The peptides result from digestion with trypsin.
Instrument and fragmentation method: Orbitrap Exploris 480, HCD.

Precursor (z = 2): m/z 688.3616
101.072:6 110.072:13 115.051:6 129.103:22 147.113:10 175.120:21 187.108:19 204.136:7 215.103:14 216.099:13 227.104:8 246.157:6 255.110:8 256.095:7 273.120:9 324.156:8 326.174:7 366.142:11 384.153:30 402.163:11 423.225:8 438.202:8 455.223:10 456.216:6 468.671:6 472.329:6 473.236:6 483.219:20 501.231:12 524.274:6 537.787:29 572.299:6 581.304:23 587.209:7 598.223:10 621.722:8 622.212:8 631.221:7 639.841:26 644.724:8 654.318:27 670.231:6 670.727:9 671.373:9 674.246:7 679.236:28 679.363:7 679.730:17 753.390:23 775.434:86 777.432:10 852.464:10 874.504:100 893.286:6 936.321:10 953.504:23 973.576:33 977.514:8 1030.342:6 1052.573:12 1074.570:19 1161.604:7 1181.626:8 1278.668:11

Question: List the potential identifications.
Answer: PPEVTVVGGPMHR (very high)

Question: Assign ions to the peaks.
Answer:
110.072 imm. H
175.120 y1
324.156 b3
326.174 int PEV
423.225 b4
524.274 b5
639.841 y12²⁺
654.318 y6
679.363 precursor-H2O²⁺
753.390 y7
852.464 y8
953.504 y9
1052.573 y10
1181.626 y11
1278.668 y12

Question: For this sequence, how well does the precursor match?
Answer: By calculation the m/z is 688.3612, which means an error of +0.6 ppm.

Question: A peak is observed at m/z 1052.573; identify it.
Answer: The m/z 1052.573 peak is y10, meaning the last 10 residues (VTVVGGPMHR), charge 1+.